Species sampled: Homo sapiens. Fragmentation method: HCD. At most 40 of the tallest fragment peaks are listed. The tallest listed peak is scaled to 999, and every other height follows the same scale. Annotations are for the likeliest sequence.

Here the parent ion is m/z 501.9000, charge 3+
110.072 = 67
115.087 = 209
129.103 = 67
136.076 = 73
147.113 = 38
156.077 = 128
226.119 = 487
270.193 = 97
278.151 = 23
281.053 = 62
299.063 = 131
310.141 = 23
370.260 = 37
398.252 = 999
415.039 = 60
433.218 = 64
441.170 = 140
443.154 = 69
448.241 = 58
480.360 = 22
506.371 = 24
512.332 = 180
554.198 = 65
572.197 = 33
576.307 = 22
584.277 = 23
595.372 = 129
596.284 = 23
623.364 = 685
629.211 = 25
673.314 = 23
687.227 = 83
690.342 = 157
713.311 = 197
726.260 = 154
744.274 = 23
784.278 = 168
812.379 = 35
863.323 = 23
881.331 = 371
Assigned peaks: imm H = 110.072, y1 = 156.077, internal QP = 226.119, b2 = 270.193, internal PPD = 310.141, a3 = 370.260, b3 = 398.252, y8++ = 441.170, y4 = 443.154, y5 = 572.197, a5 = 595.372, b5 = 623.364, internal PDEDGD = 629.211, y6 = 687.227, y7 = 784.278, y8-H2O = 863.323, y8 = 881.331
Ranking:
1) RIQPQPPDEDGDH (99%)
Modifications: none
Calculated monoisotopic mass: 1502.6750 Da
Precursor mass error: +2.1 ppm
Matched intensity: 67%
Backbone bonds with an ion: 8 of 12
Source protein: Uncharacterized protein KIAA1143 (KIAA1143, Q96AT1)
Location: 37-49
Order not shown by the fragments: R1-I2, P4-Q5, D10-D12